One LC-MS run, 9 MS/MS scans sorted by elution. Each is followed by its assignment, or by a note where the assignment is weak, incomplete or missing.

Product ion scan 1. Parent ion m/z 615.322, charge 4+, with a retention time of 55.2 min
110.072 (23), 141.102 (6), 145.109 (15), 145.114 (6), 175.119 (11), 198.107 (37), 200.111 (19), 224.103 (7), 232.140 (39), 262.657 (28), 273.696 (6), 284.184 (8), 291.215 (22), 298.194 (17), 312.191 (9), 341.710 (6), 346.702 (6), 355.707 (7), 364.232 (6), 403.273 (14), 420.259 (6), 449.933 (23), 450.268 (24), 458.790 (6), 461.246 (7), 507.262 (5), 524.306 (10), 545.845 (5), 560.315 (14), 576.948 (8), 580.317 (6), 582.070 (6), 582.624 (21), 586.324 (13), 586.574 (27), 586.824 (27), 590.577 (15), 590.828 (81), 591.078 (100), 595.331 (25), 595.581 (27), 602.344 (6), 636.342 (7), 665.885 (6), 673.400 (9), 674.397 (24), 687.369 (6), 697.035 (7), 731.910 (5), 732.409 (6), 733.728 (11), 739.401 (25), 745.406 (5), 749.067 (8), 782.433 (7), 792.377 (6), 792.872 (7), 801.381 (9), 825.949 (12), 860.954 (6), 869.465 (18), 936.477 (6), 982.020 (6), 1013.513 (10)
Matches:
- (itraq4)-RPGS(ph)VSSTDQERELK(itraq4)EK(itraq4), 98%
Ion assignments: intact tag (145.11); b4-H3PO4^2+ (262.66); y1 (291.22); b5-H3PO4^2+ (312.19); b6-H3PO4^2+ (355.71); y6^3+ (364.23); y4^2+ (403.27); y2 (420.26); y8^3+ (449.93); y8^3+ isotope (450.27); y5-H2O^2+ (458.79); b9-H3PO4^2+ (507.26); b4-H3PO4 (524.31); y6^2+ (545.85); precursor-H3PO4^4+ (590.83); precursor-H3PO4^4+ isotope (591.08); y8-NH3^2+ (665.89); y8^2+ (674.40); y9^2+ (731.91); y9^2+ isotope (732.41); y10^2+ (782.43); y11^2+ (825.95); y12-NH3^2+ (860.95); y12^2+ (869.47); y15-H3PO4^2+ (982.02); b9-H3PO4 (1013.51)

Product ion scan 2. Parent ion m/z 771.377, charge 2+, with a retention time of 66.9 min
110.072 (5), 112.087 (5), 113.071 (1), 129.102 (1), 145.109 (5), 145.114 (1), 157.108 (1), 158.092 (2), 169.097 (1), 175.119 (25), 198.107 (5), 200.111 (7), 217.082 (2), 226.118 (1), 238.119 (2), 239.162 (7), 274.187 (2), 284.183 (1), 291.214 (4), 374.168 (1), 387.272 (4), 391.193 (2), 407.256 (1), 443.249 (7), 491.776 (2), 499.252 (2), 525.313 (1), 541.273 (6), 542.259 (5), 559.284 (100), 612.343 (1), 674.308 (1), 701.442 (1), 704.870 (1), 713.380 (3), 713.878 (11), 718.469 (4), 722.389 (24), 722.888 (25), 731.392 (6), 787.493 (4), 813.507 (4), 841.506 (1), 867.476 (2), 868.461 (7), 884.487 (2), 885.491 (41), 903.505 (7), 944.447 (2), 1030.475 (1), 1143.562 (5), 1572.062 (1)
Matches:
- (itraq4)-RLSSLS(ph)DPASER, 95%
Ion assignments: Imm-R-NH3 (112.09); intact tag (145.11); y1-H2O (157.11); y1-NH3 (158.09); PA internal (169.10); y1 (175.12); SE internal (217.08); y3-NH3 (374.17); y3 (391.19); b7-H3PO4^2+ (443.25); b8-H3PO4^2+ (491.78); y5-H2O (541.27); y5-NH3 (542.26); y5 (559.28); y6 (674.31); b5 (701.44); precursor-H3PO4^2+ (722.39); precursor-H3PO4^2+ isotope (722.89); b7-H3PO4 (885.49); y10-H3PO4 (1030.48); y11-H3PO4 (1143.56)

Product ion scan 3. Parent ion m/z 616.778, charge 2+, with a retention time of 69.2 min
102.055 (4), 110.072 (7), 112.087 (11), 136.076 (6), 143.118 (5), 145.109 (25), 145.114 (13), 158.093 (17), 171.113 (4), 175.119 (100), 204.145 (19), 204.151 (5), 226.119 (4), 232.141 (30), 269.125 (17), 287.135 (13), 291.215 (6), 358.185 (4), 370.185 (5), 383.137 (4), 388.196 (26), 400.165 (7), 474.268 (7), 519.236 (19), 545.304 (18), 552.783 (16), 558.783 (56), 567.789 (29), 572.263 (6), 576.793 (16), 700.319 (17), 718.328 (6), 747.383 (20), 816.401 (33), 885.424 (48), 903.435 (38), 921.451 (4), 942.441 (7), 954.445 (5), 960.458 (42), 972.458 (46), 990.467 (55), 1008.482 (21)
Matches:
- (itraq4)-SSS(ph)MAAGLER, 95%
Ion assignments: Imm-E (102.06); Imm-R-NH3 (112.09); GL-CO internal (143.12); intact tag (145.11); y1-NH3 (158.09); GL internal (171.11); y1 (175.12); a1 (204.15); b1 (232.14); y2-NH3 (287.14); b3-H3PO4 (388.20); y4 (474.27); b4-H3PO4 (519.24); y5 (545.30); precursor-H3PO4^2+ (567.79); b7-H3PO4 (718.33); y7 (747.38); y8-H3PO4 (816.40); y9-H3PO4 (903.44); b9-H3PO4 (960.46)

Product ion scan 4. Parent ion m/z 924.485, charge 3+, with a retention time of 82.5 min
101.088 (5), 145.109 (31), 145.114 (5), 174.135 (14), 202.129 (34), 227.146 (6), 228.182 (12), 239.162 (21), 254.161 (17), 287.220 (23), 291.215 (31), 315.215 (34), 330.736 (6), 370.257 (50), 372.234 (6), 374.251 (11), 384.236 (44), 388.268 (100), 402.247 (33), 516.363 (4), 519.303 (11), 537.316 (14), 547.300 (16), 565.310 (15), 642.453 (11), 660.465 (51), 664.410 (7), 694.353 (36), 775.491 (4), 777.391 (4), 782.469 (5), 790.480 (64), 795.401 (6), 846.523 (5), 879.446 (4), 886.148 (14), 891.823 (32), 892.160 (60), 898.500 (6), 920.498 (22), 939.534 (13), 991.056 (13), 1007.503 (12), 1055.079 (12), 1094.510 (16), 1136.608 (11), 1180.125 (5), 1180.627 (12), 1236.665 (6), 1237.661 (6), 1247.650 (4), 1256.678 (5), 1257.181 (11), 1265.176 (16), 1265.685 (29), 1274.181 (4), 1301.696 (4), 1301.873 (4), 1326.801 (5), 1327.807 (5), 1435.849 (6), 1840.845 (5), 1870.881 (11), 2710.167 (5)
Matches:
- (itraq4)-GLSYETTES(ph)PRPVGQVADK(itraq4)PK(itraq4), 90%
- (itraq4)-GLSYETT(ph)ESPRPVGQVADK(itraq4)PK(itraq4), 5%
These differ only in where the modification sits.
Ion assignments for the leading candidate: intact tag (145.11); a1 (174.14); b1 (202.13); PR internal (254.16); a2 (287.22); y1 (291.22); b2 (315.22); y3^2+ (330.74); y2-H2O (370.26); a3 (374.25); b3-H2O (384.24); y2 (388.27); b3 (402.25); a4 (537.32); b4-H2O (547.30); b4 (565.31); y3-H2O (642.45); y3 (660.47); b5 (694.35); y4 (775.49); b6-H2O (777.39); y12^2+ (790.48); b6 (795.40); y5 (846.52); precursor-H3PO4^3+ (891.82); precursor-H3PO4^3+ isotope (892.16); b18-H3PO4^2+ (1007.50); y17-H3PO4^2+ (1055.08); b9-H3PO4 (1094.51); y18-H3PO4^2+ (1136.61); y19-H3PO4^2+ (1180.13); y19-H3PO4^2+ isotope (1180.63); y20-H3PO4^2+ (1236.67); y10 (1326.80); y10 isotope (1327.81)

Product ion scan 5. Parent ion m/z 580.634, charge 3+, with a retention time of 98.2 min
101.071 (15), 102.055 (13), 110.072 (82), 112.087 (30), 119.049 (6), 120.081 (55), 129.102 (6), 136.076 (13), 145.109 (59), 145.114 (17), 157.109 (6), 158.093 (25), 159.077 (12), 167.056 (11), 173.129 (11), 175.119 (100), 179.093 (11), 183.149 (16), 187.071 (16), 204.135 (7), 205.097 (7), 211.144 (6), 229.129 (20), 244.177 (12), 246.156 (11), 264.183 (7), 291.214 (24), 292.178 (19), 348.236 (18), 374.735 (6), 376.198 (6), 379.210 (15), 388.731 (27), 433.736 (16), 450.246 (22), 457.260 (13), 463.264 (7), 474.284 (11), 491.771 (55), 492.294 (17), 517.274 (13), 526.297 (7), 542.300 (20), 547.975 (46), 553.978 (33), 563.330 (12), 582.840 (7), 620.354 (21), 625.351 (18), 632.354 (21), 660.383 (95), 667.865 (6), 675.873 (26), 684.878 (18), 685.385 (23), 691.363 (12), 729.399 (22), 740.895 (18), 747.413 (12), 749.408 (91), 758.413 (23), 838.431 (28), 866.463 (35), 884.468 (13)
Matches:
- (itraq4)-FSIQRHS(ph)PLGFAR, 99%
Ion assignments: Imm-Q (101.07); Imm-H (110.07); Imm-R-NH3 (112.09); Imm-F (120.08); intact tag (145.11); y1-H2O (157.11); y1-NH3 (158.09); y1 (175.12); PL-CO internal (183.15); GF internal (205.10); PL internal (211.14); y2-NH3 (229.13); y2 (246.16); a1 (264.18); b1 (292.18); y3-NH3 (376.20); b2 (379.21); b5^2+ (388.73); y8-H3PO4^2+ (433.74); y4 (450.25); b6^2+ (457.26); b3-H2O (474.28); b7-H3PO4^2+ (491.77); b3 (492.29); precursor-H3PO4^3+ (547.98); y5 (563.33); b4 (620.35); b10-H3PO4^2+ (625.35); y11-H3PO4^2+ (632.35); y6 (660.38); y12-H3PO4^2+ (675.87); y7-H3PO4 (729.40); y8-H3PO4 (866.46)

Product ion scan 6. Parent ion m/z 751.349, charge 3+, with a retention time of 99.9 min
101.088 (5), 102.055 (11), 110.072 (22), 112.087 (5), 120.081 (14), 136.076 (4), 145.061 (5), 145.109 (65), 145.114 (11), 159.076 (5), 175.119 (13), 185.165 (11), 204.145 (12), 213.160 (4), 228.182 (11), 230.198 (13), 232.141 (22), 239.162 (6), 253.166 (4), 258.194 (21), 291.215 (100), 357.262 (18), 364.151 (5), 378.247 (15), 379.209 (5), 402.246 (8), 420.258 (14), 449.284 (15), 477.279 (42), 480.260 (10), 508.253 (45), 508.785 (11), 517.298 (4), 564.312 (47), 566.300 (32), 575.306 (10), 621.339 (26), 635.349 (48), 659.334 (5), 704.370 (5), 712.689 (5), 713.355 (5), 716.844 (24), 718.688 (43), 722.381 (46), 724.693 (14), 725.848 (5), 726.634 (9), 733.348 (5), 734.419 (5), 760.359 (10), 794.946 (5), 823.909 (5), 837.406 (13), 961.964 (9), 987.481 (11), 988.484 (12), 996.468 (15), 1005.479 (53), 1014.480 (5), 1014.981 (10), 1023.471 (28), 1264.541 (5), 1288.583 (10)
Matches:
- (itraq4)-SFEILRGS(ph)DGEDSASGEK(itraq4), 99%
Ion assignments: Imm-E (102.06); Imm-R-NH3 (112.09); Imm-F (120.08); SG internal (145.06); intact tag (145.11); SA internal (159.08); a1 (204.15); b1 (232.14); y1 (291.22); b2 (379.21); y2-H2O (402.25); y2 (420.26); y3 (477.28); a3 (480.26); b3 (508.25); b8-H3PO4^2+ (508.79); y4 (564.31); b9-H3PO4^2+ (566.30); b4 (621.34); y5 (635.35); b11-H3PO4^2+ (659.33); y6-H2O (704.37); b12-H3PO4^2+ (716.84); precursor-H3PO4^3+ (718.69); y6 (722.38); b5 (734.42); b13-H3PO4^2+ (760.36); y15-H3PO4^2+ (823.91); y7 (837.41); y17-H3PO4^2+ (961.96); y9 (1023.47); y12-H3PO4 (1264.54)

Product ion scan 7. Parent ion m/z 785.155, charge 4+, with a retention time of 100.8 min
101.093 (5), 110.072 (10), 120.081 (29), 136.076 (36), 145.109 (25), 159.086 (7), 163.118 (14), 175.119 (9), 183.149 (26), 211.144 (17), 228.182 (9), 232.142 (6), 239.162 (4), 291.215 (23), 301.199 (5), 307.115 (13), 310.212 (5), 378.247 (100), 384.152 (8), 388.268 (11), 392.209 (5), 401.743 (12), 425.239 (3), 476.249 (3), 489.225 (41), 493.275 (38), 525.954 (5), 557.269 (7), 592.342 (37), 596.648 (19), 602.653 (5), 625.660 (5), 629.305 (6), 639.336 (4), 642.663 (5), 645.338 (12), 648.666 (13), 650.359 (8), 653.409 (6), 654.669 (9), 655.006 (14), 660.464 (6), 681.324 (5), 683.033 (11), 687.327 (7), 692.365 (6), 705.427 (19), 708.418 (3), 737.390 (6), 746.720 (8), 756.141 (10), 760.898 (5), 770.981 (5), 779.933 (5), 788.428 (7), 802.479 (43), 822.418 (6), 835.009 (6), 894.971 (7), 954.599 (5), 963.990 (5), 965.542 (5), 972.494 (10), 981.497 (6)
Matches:
- (itraq4)-SGMS(ph)PEQSK(itraq4)TK(itraq4)PDSSIYPLVDSK(itraq4), 95%
Ion assignments: Imm-Y (136.08); intact tag (145.11); PL-CO internal (183.15); PL internal (211.14); b1 (232.14); y1 (291.22); PLV internal (310.21); y2 (378.25); a3 (392.21); y6^2+ (401.74); PLVD internal (425.24); y3-NH3 (476.25); b4-H3PO4 (489.23); y3 (493.28); y4 (592.34); b13^3+ (629.31); b15^3+ (687.33); y5 (705.43); b11-H3PO4^2+ (788.43); y6 (802.48); y7 (965.54); b15-H3PO4^2+ (981.50)

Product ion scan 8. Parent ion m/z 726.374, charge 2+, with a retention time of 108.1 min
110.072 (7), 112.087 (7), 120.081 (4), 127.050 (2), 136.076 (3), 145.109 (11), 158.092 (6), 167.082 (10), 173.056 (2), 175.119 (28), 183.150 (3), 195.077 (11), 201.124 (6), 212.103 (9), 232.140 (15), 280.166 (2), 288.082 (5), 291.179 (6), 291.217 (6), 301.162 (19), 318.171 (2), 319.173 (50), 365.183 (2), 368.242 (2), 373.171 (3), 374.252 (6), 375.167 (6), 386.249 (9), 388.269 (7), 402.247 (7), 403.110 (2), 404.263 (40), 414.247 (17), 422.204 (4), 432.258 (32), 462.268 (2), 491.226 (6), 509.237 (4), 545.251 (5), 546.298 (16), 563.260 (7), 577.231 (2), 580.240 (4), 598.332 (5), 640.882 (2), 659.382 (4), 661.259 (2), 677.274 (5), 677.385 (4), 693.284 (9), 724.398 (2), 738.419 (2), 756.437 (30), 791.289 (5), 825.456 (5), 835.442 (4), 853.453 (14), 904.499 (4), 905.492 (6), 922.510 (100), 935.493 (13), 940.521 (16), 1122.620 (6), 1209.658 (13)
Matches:
- (itraq4)-SSIPS(ph)PIGGSLGR, 70%
- (itraq4)-SSIPS(ph)PIGSGLGR, 25%
The order of two neighbouring residues is in doubt.
Ion assignments for the leading candidate: Imm-R-NH3 (112.09); intact tag (145.11); y1-NH3 (158.09); y1 (175.12); SI internal (201.12); b1 (232.14); a2 (291.18); b2-H2O (301.16); b2 (319.17); a3 (404.26); b3-H2O (414.25); b3 (432.26); y6 (546.30); b5-H3PO4 (598.33); y7 (659.38); precursor-H3PO4^2+ (677.39); y8-H2O (738.42); y8 (756.44); y9-H3PO4 (825.46); b9-H3PO4 (922.51); b11-H3PO4 (1122.62)

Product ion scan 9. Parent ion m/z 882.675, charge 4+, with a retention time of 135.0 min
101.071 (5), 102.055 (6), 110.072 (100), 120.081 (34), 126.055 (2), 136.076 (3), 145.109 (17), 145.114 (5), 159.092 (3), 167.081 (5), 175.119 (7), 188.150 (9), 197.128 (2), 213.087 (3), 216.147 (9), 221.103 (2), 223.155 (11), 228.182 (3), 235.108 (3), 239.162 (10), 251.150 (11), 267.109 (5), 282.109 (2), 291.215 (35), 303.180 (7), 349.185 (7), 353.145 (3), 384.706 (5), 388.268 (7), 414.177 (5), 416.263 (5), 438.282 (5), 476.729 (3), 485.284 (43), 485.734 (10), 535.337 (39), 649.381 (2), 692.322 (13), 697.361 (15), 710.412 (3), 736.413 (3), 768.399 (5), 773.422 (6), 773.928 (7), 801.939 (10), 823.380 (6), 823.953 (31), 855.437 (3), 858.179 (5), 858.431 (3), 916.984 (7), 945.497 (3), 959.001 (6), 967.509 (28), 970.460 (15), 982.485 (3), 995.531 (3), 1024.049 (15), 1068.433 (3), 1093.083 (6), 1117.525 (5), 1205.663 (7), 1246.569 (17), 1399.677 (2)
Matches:
- (itraq4)-ASLS(ph)PDASDFEHITADTPSRPLSATSNPFK(itraq4), 99%
Ion assignments: Imm-E (102.06); Imm-H (110.07); Imm-F (120.08); intact tag (145.11); a1 (188.15); PD internal (213.09); b1 (216.15); HI-CO internal (223.16); HI internal (251.15); EH internal (267.11); y1 (291.22); b2 (303.18); a3 (388.27); FEH internal (414.18); b3 (416.26); y2 (438.28); b4-H3PO4 (485.28); y3 (535.34); y4 (649.38); b12-H3PO4^2+ (692.32); b6-H3PO4 (697.36); y5 (736.41); b7-H3PO4 (768.40); y13^2+ (773.42); y13^2+ isotope (773.93); y14^2+ (823.95); b8-H3PO4 (855.44); precursor-H3PO4^4+ (858.18); precursor-H3PO4^4+ isotope (858.43); y16^2+ (916.98); y17-NH3^2+ (959.00); y17^2+ (967.51); b9-H3PO4 (970.46); y26^3+ (982.49); y8 (995.53); y18^2+ (1024.05); b9 (1068.43); b10-H3PO4 (1117.53); y10 (1205.66); b11-H3PO4 (1246.57)

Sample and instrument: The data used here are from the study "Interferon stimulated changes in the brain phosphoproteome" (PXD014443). Sample origin: Mus musculus. The peptides come from proteins digested with trypsin. Acquisition instrument: Q Exactive.